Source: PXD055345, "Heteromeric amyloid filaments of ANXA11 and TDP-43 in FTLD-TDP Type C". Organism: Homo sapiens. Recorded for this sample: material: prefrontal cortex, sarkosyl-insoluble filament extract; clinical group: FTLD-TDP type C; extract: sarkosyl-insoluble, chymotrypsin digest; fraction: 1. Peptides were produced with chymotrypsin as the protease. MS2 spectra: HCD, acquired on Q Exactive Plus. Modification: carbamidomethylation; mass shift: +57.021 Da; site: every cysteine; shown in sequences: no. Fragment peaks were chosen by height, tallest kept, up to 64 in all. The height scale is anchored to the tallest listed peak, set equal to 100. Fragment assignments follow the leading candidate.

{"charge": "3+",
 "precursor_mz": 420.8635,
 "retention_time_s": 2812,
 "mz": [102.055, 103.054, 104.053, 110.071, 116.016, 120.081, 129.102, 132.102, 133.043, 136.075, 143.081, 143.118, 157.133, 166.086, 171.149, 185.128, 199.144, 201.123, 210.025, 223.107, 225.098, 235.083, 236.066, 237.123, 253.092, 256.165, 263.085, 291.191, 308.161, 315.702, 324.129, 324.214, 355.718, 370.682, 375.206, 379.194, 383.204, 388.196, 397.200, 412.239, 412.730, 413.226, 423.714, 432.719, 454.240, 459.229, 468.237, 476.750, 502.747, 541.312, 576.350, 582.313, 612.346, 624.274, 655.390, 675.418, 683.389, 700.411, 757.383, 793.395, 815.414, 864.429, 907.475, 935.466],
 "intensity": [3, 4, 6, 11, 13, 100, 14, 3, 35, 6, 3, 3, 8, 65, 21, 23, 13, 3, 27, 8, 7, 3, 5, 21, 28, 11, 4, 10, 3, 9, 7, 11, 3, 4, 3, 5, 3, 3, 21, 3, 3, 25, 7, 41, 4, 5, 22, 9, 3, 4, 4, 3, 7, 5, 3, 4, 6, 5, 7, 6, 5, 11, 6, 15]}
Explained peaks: y1 +F (166.086); b2 +DH (253.092); b3 +A (324.129); b7 (793.395); b7^2 (397.200); b8 +A (864.429); b8^2 (432.719); b9 +A (935.466); b9^2 (468.237); b2-18 (235.083); b7-18^2 (388.196); b8-18^2 (423.714); b9-18^2 (459.229); a2 (225.098); a9 (907.475); internal AA (143.081); Imm-E (102.055); Imm-H (110.071); Imm-F (120.081); Imm-C(cam) (133.043)
Top hit: DHAARIEAACF (prob. 0.99)
Mods: only the fixed ones | Calculated mass: 1259.5717 Da | Mass error: -2.4 ppm | Explained intensity: 54% | Backbone bonds with an ion: 6 of 10 | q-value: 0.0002 | Species: Homo sapiens | Neutral mass: 1259.569 Da | Order not shown by the fragments: D1-H2, A4-E7